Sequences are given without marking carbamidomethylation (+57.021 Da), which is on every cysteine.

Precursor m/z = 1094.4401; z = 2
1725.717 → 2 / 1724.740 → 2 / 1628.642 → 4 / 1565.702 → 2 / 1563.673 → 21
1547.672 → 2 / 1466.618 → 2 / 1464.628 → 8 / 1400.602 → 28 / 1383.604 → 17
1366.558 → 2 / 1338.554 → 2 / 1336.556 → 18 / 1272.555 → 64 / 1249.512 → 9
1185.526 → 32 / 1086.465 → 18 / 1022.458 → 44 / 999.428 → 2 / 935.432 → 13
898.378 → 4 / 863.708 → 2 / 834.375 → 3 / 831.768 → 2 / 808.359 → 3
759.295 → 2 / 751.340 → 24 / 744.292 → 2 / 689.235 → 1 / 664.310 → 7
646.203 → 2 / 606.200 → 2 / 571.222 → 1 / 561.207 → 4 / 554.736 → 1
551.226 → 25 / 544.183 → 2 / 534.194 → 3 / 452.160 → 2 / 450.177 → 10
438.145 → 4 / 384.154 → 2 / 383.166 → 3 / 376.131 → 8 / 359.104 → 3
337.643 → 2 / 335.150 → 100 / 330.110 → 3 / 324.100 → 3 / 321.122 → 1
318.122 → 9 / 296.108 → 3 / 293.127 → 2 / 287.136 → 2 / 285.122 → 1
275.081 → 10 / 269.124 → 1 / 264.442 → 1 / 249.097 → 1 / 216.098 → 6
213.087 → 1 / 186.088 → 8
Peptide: GQTNCYQSYSTM(+15.99)SITDCR (very high)
Elemental formula: C86H134N26O35S3
Mass error: -0.5 ppm
Backbone bonds with an ion: 14 of 17
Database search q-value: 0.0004
From protein: Ribonuclease pancreatic (RNASE1, P61823)
Species: Bos taurus
Specificity: one end was not made by the enzyme
Assigned peaks: 186.088: b2, 216.098: TN internal, 269.124: b3-H2O, 275.081: NC internal, 287.136: b3, 296.108: CY-CO internal, 318.122: y2-NH3, 324.100: CY internal, 335.150: y2, 376.131: TNC internal, 383.166: b4-H2O, 384.154: b4-NH3, 438.145: NCY internal, 450.177: y3, 452.160: CYQ internal, 534.194: y4-NH3, 544.183: b5-NH3, 551.226: y4, 561.207: b5, 664.310: y5, 751.340: y6, 834.375: y7-CH4SO, 898.378: y7, 935.432: y8-CH4SO, 999.428: y8, 1022.458: y9-CH4SO, 1086.465: y9, 1185.526: y10-CH4SO, 1249.512: y10, 1272.555: y11-CH4SO, 1336.556: y11, 1464.628: y12, 1563.673: y13-CH4SO

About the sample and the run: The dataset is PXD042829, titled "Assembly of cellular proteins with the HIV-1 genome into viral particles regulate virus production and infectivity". The sample is from Homo sapiens. Proteolysis: trypsin. Run on Q Exactive. Fragments with a clear isotope pattern were recalculated as singly charged ions.